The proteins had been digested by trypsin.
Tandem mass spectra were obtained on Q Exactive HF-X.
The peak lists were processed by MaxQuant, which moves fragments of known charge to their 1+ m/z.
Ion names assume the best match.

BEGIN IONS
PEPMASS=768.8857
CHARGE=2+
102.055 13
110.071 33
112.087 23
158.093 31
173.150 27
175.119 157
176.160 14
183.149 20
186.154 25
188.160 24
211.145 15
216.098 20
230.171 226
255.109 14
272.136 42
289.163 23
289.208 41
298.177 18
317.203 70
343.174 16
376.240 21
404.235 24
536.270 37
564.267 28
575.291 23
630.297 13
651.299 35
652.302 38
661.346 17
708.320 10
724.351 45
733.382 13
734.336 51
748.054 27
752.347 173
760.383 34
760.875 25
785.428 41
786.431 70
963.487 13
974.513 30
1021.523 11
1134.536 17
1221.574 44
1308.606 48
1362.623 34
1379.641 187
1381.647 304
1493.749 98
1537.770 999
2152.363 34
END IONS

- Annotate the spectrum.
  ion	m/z
y1 +R	175.119
y2 +N	289.163
y5 +SQA	575.291
y7 +PL	785.428
b1 +[TMT6plex]-S	317.203
b2 +S	404.235
b3 +C[Carbamidomethyl]	564.267
b4 +S	651.299
b5 +T	752.347
y1-NH3	158.093
y2-NH3	272.136
y3-NH3	343.174
b5-H2O	734.336
a1	289.208
a2	376.240
a3	536.270
a5	724.351
internal PLS	298.177
immonium R-NH3	112.087
cleaved tag	230.171

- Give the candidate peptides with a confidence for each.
  [TMT6plex]-SSC[Carbamidomethyl]STPLSQANR [99%]

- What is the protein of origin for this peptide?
  Eukaryotic translation initiation factor 4E transporter (EIF4ENIF1, Q9NRA8), residues 765 to 776.

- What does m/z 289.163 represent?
  The identity of the m/z 289.163 peak is y2: the last 2 residues (NR), charge 1+.

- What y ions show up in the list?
  y1, y2, y5 and y7.

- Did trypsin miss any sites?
  Zero.